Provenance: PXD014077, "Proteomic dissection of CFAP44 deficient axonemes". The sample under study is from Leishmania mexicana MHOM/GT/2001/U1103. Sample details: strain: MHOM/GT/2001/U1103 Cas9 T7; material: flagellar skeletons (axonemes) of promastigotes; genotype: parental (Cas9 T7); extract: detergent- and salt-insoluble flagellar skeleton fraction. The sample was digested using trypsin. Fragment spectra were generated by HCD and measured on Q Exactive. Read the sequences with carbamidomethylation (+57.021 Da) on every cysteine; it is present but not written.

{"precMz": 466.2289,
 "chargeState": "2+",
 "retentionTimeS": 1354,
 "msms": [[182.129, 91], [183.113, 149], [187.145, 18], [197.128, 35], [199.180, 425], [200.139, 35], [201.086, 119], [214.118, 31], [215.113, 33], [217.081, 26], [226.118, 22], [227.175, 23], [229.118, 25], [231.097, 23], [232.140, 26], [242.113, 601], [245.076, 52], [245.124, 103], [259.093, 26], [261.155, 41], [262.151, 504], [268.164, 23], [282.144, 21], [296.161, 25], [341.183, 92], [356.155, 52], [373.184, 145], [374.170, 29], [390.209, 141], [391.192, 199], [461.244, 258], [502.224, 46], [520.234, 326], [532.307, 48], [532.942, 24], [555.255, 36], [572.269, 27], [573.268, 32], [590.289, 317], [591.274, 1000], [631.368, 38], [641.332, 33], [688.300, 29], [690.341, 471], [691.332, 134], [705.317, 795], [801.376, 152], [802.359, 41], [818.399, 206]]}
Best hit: (ac)-AQVAEESR, 99%
Modified residues: acetylation on the N-terminus; Chemical formula: C37H62N12O16; Calculated mass: 930.4407 Da; Mass error: +2.8 ppm; Cleavages seen: 6 of 7; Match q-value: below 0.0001; Organism: Leishmania mexicana; Observed mass: 930.443 Da; Residues the ladder does not order: S7-R8
Ions assigned: y5 (591.274) | b2 (242.113) | y2 (262.151) | y6 (690.341) | y4 (520.234) | y7 (818.399) | y3 (391.192) | y7-NH3 (801.376) | y3-H2O (373.184) | internal-AE (201.086) | y2-NH3 (245.124) | b3 (341.183) | y4-H2O (502.224) | a2 (214.118) | y3-NH3 (374.170) | internal-ES (217.081) | internal-EE (259.093) | internal-EE-CO (231.097)
Looks chimeric with: LLDEAGTGR [z=2] - b2 (227.175) | y2 (232.140) | y4 (390.209) | y5 (461.244) | y6 (590.289) | y7 (705.317)